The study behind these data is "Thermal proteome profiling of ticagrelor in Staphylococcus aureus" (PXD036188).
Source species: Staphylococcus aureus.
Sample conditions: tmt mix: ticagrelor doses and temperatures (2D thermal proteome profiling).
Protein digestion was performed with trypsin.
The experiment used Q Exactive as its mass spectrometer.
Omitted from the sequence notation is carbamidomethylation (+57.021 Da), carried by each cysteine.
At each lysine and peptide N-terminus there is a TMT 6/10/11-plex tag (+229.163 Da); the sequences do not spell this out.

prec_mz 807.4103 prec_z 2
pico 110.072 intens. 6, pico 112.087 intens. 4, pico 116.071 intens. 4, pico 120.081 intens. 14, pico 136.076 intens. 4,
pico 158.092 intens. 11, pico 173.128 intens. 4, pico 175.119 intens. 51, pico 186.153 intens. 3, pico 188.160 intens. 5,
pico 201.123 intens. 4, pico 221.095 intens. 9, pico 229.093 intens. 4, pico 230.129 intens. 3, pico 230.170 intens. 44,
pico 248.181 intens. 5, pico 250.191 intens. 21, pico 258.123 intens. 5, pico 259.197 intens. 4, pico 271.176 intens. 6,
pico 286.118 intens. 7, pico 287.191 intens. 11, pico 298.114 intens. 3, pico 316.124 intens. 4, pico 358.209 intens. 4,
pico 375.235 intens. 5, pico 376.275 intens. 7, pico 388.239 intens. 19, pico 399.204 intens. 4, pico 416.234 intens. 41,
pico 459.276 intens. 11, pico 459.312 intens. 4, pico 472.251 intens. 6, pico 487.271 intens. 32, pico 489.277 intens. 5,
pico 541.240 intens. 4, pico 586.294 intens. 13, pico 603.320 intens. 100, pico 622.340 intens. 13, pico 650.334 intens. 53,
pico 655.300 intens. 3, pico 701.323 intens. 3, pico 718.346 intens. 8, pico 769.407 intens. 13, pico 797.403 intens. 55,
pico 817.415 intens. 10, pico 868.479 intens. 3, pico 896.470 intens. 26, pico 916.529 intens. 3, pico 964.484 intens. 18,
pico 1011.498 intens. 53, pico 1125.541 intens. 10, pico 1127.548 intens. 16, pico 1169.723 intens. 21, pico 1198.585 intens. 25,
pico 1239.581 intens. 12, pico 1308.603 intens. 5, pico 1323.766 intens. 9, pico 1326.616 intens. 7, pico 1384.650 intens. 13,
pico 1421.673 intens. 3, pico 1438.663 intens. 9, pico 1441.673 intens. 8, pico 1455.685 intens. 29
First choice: GEAYFVDNNSLR (prob. 0.99)
Modified residues: only the fixed ones
Formula: C68[13C]4H109N18[15N]O23
Calculated mass: 1612.8048 Da
Bond coverage: 11 of 11
Order taken from the database: none
Peak assignments:
ion	m/z
immonium R-NH3	112.087
immonium F	120.081
immonium Y	136.076
y1-NH3+	158.092
SL-CO internal	173.128
y1+	175.119
SL internal	201.123
NN internal	229.093
tag ion	230.170
a1+	259.197
y2-NH3+	271.176
b1+	287.191
NNS-H2O internal	298.114
NNS internal	316.124
y3-NH3+	358.209
y3+	375.235
a2+	388.239
b2+	416.234
a3+	459.276
y4-NH3+	472.251
b3+	487.271
y4+	489.277
y5-NH3+	586.294
y5+	603.320
a4+	622.340
b4+	650.334
y6-NH3+	701.323
y6+	718.346
a5+	769.407
b5+	797.403
y7+	817.415
a6+	868.479
b6+	896.470
y8+	964.484
b7+	1011.498
b8+	1125.541
y9+	1127.548
y10+	1198.585
b9+	1239.581
b10-H2O+	1308.603
b10+	1326.616